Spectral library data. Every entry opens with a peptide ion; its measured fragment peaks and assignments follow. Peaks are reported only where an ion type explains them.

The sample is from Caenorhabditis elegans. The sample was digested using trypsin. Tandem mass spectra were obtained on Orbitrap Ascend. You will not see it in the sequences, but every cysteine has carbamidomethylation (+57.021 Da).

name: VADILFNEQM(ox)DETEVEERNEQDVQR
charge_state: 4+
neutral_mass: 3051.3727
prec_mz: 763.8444
peak_mz: [120.0808,143.1179,171.1129,175.1190,201.1234,229.1181,244.0928,262.1187,286.1395,300.1552,342.2022,371.2287,399.2237,402.2459,413.2393,484.3138,512.3080,587.2844,645.3325,651.8055,659.3764,701.3397,717.6445,765.8606,798.6752,816.3845,847.6984,871.9024,880.9056,885.3912,902.4645,929.4160,938.4192,979.9373,1002.9301,1011.9368,1043.9642,1067.4567,1075.9673,1140.4907,1197.5114,1271.0406]
height: [23,26,21,9,24,10,9,11,61,13,11,29,32,20,17,8,30,20,8,37,17,50,11,42,15,100,24,15,46,11,8,11,95,16,8,59,9,17,19,15,17,8]
ion: ["F immonium","a2","b2","y1","int. DI-CO","int. DI","int. NE","int. FN","b3","int. ADI","int. DIL","a4","b4","y3","int. ADIL","a5","b5","y9^2","y5","y10^2","b6","y11^2","y17^3","y12^2","y19^3","y13^2","y20^3","y14-H2O^2","y14^2","y21^3","b8","y15-H2O^2","y15^2","y16-CH4SO^2","y16-H2O^2","y16^2","y17-CH4SO^2","y17-NH3^2","y17^2","y18^2","y19^2","y20^2"]
How sure: highly likely

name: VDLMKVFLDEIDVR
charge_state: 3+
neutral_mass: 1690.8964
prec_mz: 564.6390
peak_mz: [120.0807,175.1192,187.1075,201.1236,215.1026,229.1189,245.0765,260.1432,274.1872,328.1864,389.2137,465.2634,472.2946,502.2965,522.7764,587.3237,617.3434,631.3389,668.3796,682.8664,686.3912,739.4067,746.3672,796.9212,833.4633,859.4549,946.5409,1006.5180,1105.5835,1190.6078,1233.6813]
height: [20,13,33,15,34,11,8,7,100,13,32,13,10,25,21,15,21,33,7,24,16,55,65,61,13,28,8,56,31,9,11]
ion: ["F immonium","y1","a2","int. DL-CO","b2","int. DL","int. DE","int. MK","y2","b3","y3","b8-NH3^2","int. LMKV","y4","b9-NH3^2","b5","y10^2","y5","b6-H2O","y11^2","b6","y12^2","y6","y13^2","b7","y7","b8","y8","y9","b10","y10"]
How sure: almost certain